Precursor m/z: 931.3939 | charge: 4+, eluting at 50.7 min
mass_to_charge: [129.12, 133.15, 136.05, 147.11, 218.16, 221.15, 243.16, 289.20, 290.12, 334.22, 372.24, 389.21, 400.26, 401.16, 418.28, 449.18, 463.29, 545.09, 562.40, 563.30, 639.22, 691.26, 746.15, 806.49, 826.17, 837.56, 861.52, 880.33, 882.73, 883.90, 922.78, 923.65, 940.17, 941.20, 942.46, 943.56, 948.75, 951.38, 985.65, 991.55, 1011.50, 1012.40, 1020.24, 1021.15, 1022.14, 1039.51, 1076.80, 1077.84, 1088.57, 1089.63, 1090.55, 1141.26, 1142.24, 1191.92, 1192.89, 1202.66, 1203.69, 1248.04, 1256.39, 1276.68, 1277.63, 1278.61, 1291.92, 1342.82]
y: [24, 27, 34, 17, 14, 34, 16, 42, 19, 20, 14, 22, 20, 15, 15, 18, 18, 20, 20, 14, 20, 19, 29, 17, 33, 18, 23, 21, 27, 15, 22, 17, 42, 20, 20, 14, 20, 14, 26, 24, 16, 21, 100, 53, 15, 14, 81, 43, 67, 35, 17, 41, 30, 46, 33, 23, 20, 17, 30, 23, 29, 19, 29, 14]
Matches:
1) YGLEEC(cam)QC(cam)TAETELC(cam)DIC(cam)C(cam)KNPGKDEC(cam)LAAK [99%]
Modified residues: carbamidomethylation on C6, carbamidomethylation on C8, carbamidomethylation on C15, carbamidomethylation on C18, carbamidomethylation on C19 and carbamidomethylation on C27 | Calculated monoisotopic mass: 3721.5497 Da | Explained intensity: 59% | Cleavages seen: 23 of 30 | Taxon: Exaiptasia diaphana | Neutral mass: 3721.546 Da | Residues whose order the peaks leave open: Y1-G2, E5-Q7, C8-T9, C19-K20, G23-K24, C27-L28
Annotated peaks:
147.11 → y1
218.16 → y2
289.20 → y3
562.40 → y5
691.26 → y6
806.49 → y7
991.55 → y9
1088.57 → y10
1202.66 → y11
746.15 → y13++
826.17 → y14++
882.73 → y15++
940.17 → y16++
1020.24 → y17++
1076.80 → y18++
1141.26 → y19++
1191.92 → y20++
1256.39 → y21++
1291.92 → y22++
861.52 → y22+++
948.75 → y24+++
221.15 → b2
334.22 → b3
463.29 → b4
880.33 → b7
922.78 → b15++
129.12 → y1-H2O
1012.40 → a8
136.05 → Y immonium
1089.63 → y10 isotope
1203.69 → y11 isotope

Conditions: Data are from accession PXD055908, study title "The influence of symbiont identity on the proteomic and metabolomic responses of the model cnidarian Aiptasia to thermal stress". Sampled organism(s): Exaiptasia diaphana. Sample conditions: material: host tissue fraction (symbionts removed). Protease: trypsin. Measured on Orbitrap Fusion Lumos (HCD). Fragment tolerance: 0.5 m/z.